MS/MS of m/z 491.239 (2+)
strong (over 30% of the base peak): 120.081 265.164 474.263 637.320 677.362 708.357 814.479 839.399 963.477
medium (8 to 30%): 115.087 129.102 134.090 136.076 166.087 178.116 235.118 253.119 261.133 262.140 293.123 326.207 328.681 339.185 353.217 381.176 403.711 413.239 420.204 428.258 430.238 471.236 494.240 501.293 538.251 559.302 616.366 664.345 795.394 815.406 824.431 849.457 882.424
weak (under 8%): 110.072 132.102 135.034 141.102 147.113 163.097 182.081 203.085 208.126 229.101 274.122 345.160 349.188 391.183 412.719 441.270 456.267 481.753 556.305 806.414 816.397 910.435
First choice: AAMAVFEDK - 0.99
Theoretical neutral mass: 980.4637 Da; Explained intensity: 33%; Backbone bonds with an ion: 8 of 8; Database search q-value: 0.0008; From protein: Proteasome subunit beta type-7 (PSMB7, Q99436); Residues: 176-184; Protein's organism: Homo sapiens; Neutral mass: 980.463 Da
Identified fragments: 147.113 y_1, 262.140 y_2, 391.183 y_3, 538.251 y_4, 637.320 y_5, 708.357 y_6, 839.399 y_7, 420.204 y_7^2, 910.435 y_8, 274.122 b_3, 345.160 b_4, 129.102 y_1-18, 115.087 a_2, 120.081 F immonium

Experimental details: Organism: Homo sapiens. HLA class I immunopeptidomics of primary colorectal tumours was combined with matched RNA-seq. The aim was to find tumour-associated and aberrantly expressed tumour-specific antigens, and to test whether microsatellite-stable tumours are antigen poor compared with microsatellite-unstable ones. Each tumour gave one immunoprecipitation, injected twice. The sample: material: primary tumor tissue (colon); clinical group: colorectal adenocarcinoma; extract: HLA class I peptides (W6/32 immunoprecipitation). Digestion: none; peptides measured without protease treatment. Measured on Orbitrap Ascend.